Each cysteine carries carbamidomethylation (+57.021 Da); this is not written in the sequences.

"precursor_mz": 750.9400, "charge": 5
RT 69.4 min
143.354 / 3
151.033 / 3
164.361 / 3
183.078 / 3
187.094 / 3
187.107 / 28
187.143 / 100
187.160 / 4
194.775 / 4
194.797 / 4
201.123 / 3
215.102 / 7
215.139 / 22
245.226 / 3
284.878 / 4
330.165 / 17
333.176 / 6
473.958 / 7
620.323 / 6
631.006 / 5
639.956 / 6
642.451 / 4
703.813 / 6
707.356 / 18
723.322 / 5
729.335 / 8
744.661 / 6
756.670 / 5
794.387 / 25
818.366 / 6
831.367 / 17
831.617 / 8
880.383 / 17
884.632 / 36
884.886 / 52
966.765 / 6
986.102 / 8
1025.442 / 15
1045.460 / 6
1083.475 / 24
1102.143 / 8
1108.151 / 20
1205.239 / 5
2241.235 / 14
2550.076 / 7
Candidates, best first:
  TLDVSTDEEDKIHHSSESKDDQGLSSDSSSSLGEK selected as M+1 (confidence 60%)
  something unlisted (confidence 40%)
Neutral mass: 3749.664 Da (M+1 peak)
Interpreted peaks:
- 187.107: int. VS
- 187.143: a(2)
- 201.123: int. LS
- 215.102: int. DV
- 215.139: b(2)
- 330.165: b(3)
- 333.176: y(3)
- 620.323: y(6)
- 707.356: y(7)
- 794.387: y(8)
- 986.102: b(27)+++
- 1083.475: y(11)
- 1102.143: b(31)+++

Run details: Species sampled: Homo sapiens. The peptides come from proteins digested with trypsin. MS/MS fragmentation: HCD.